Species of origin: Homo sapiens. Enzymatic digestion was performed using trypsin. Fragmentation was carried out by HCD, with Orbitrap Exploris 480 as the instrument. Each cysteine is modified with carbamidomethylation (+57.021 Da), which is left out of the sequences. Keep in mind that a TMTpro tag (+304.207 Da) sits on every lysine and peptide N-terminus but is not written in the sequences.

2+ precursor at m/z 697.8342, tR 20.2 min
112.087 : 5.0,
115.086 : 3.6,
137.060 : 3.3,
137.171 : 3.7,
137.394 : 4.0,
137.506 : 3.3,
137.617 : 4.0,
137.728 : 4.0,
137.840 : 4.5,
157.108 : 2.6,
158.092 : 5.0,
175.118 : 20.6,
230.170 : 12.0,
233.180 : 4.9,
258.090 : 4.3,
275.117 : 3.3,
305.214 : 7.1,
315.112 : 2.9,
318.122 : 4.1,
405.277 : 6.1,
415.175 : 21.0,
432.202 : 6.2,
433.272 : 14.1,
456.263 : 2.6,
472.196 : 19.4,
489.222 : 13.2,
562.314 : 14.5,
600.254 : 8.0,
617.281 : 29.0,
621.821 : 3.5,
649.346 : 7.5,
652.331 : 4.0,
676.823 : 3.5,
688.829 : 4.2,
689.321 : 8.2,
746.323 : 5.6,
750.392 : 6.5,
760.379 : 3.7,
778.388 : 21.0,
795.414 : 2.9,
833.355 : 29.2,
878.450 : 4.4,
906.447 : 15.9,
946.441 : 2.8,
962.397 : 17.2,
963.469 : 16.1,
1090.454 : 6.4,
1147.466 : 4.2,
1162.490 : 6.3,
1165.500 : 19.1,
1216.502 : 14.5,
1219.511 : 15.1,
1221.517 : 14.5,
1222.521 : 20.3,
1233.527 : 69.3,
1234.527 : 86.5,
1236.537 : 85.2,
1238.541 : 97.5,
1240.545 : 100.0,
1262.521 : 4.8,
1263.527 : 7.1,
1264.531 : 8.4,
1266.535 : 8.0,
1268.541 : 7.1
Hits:
1. QESEQGPCR | almost certain, 99%
Molecular formula: C49[13C]7H92N16[15N]2O21S; Calculated mass: 1393.6581 Da; Cleavages seen: 7 of 8; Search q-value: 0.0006; Observed mass: 1393.654 Da; Order taken from the database: P7-C8
Peak annotations:
175.118 y1
432.202 y3
489.222 y4
617.281 y5
746.323 y6
833.355 y7
962.397 y8
433.272 b1
562.314 b2
649.346 b3
778.388 b4
906.447 b5
963.469 b6
157.108 y1-H2O
158.092 y1-NH3
318.122 y2-NH3
415.175 y3-NH3
472.196 y4-NH3
600.254 y5-NH3
760.379 b4-H2O
946.441 b6-NH3
405.277 a1
750.392 a4
878.450 a5
688.829 parent-H2O++
689.321 parent-NH3++
315.112 GPC internal
112.087 Imm-R-NH3
305.214 cleaved tag